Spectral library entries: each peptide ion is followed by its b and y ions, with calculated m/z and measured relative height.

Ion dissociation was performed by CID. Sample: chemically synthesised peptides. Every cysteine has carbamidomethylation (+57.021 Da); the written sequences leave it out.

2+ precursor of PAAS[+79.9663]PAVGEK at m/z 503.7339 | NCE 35
169.097(4.0) <b2>, 240.134(3.0) <b3>, 333.177(11.0) <y3>, 407.133(3.0) <b4>, 432.245(3.0) <y4>,
455.208(100.0) <y9++>, 600.335(26.0) <y6>, 674.291(2.0) <b7>, 767.333(2.0) <y7>, 838.371(9.0) <y8>,
860.355(1.0) <b9>, 909.408(4.0) <y9>

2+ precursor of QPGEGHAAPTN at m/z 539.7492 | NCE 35
234.108(2.4) <y2>, 283.140(2.4) <b3>, 331.161(100.0) <y3>, 402.198(3.7) <y4>, 473.235(1.2) <y5>,
473.723(3.7) <b10++>, 475.720(1.2) <y10++>, 667.316(2.4) <y7>, 677.300(1.2) <b7>, 748.337(11.0) <b8>

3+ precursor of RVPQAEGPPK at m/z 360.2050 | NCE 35
147.113(5.0) <y1>, 171.113(1.0) <y3++>, 177.118(3.0) <b3++>, 199.624(7.0) <y4++>, 241.148(54.0) <b4++>,
244.166(3.0) <y2>, 256.177(24.0) <b2>, 264.145(8.0) <y5++>, 276.666(49.0) <b5++>, 299.663(18.0) <y6++>,
341.218(100.0) <y3>, 353.230(4.0) <b3>, 369.698(46.0) <b7++>, 398.240(83.0) <y4>, 412.219(6.0) <y8++>,
418.225(4.0) <b8++>, 466.751(7.0) <b9++>, 481.288(42.0) <b4>, 527.282(38.0) <y5>, 552.325(18.0) <b5>,
598.320(37.0) <y6>

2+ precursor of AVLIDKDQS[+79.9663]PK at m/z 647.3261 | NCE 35
244.166(20.0) <y2>, 284.197(33.0) <b3>, 397.281(8.0) <b4>, 411.164(7.0) <y3>, 442.248(2.0) <b8++>,
449.189(3.0) <y7++>, 505.731(18.0) <y8++>, 512.308(10.0) <b5>, 525.747(1.0) <b9++>, 539.223(10.0) <y4>,
562.273(100.0) <y9++>, 574.273(1.0) <b10++>, 611.808(10.0) <y10++>, 640.403(2.0) <b6>, 654.249(5.0) <y5>,
755.430(54.0) <b7>, 782.344(30.0) <y6>, 883.488(9.0) <b8>, 897.371(55.0) <y7>, 1010.455(26.0) <y8>,
1123.539(12.0) <y9>

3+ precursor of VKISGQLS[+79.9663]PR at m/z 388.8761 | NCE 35
136.589(9.0) <y2++>, 171.131(5.0) <b3++>, 175.119(30.0) <y1>, 214.647(3.0) <b4++>, 220.089(1.0) <y3++>,
228.171(33.0) <b2>, 243.158(14.0) <b5++>, 272.172(81.0) <y2>, 276.631(57.0) <y4++>, 307.187(37.0) <b6++>,
340.660(10.0) <y5++>, 341.255(31.0) <b3>, 363.729(22.0) <b7++>, 369.171(26.0) <y6++>, 412.687(11.0) <y7++>,
428.287(11.0) <b4>, 439.170(53.0) <y3>, 447.228(6.0) <b8++>, 469.229(89.0) <y8++>, 485.308(17.0) <b5>,
495.755(5.0) <b9++>, 533.276(100.0) <y9++>, 552.254(68.0) <y4>, 613.367(29.0) <b6>, 680.313(6.0) <y5>,
726.451(2.0) <b7>, 737.334(4.0) <y6>, 824.366(1.0) <y7>

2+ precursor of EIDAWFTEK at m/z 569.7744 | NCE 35
243.134(3.0) <b2>, 276.155(3.0) <y2>, 377.203(20.0) <y3>, 429.198(2.0) <b4>, 448.711(7.0) <y7++>,
524.271(100.0) <y4>, 615.277(1.0) <b5>, 710.351(73.0) <y5>, 762.346(1.0) <b6>, 781.388(11.0) <y6>,
896.415(23.0) <y7>

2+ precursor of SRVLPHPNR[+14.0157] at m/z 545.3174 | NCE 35
189.135(11.0) <y1>, 244.140(4.0) <b2>, 269.148(1.0) <y4++>, 303.178(2.0) <y2>, 317.675(2.0) <y5++>,
343.209(3.0) <b3>, 345.706(2.0) <b6++>, 394.232(2.0) <b7++>, 400.230(11.0) <y3>, 423.751(7.0) <y7++>,
451.254(13.0) <b8++>, 456.293(9.0) <b4>, 501.801(4.0) <y8++>, 537.289(100.0) <y4>, 553.346(2.0) <b5>,
634.342(20.0) <y5>, 690.405(28.0) <b6>, 747.426(7.0) <y6>, 846.494(14.0) <y7>, 901.500(16.0) <b8>,
1002.596(1.0) <y8>

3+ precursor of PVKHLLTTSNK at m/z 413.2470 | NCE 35
147.113(6.5) <y1>, 197.128(9.1) <b2>, 225.121(1.3) <y4++>, 231.645(5.2) <b4++>, 261.156(2.6) <y2>,
275.645(2.6) <y5++>, 288.187(27.3) <b5++>, 325.223(9.1) <b3>, 332.187(9.1) <y6++>, 344.729(100.0) <b6++>,
348.188(7.8) <y3>, 388.729(9.1) <y7++>, 395.253(27.3) <b7++>, 445.777(6.5) <b8++>, 449.235(22.1) <y4>,
457.259(22.1) <y8++>, 462.282(7.8) <b4>, 489.293(9.1) <b9++>, 521.306(37.7) <y9++>, 546.314(36.4) <b10++>,
550.283(96.1) <y5>, 570.840(35.1) <y10++>, 575.366(16.9) <b5>, 663.367(20.8) <y6>, 688.450(3.9) <b6>,
776.451(2.6) <y7>, 913.510(2.6) <y8>

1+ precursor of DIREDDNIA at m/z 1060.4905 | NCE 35
514.262(11.0) <b4>, 629.289(30.0) <b5>, 744.316(49.0) <b6>, 832.380(2.0) <y7>, 858.359(4.0) <b7>,
945.464(100.0) <y8>, 971.443(6.0) <b8>